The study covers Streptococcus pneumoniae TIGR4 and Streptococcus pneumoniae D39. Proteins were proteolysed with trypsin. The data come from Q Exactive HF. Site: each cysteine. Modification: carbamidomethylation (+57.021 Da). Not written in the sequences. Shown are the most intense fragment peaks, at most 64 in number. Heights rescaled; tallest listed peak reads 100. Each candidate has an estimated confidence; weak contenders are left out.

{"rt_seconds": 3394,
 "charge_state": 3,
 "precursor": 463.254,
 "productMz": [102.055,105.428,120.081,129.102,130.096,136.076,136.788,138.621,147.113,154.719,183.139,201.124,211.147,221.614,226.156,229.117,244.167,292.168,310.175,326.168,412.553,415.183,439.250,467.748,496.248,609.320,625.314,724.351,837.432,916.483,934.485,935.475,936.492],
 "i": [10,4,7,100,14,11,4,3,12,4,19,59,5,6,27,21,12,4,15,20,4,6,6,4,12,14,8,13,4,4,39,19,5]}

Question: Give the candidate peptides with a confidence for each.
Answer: {"VEPKPIDLGEYK": "very high"}

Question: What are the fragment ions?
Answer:
147.113 y1
310.175 y2
496.248 y4
609.320 y5
724.351 y6
837.432 y7
934.485 y8
467.748 y8^2
229.117 b2
326.168 b3
129.102 y1-H2O
916.483 y8-H2O
201.124 a2
226.156 PK internal
415.183 DLGE internal
439.250 PIDL internal
625.314 PIDLGE internal
102.055 imm E
136.076 imm Y

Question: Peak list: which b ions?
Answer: b2 and b3.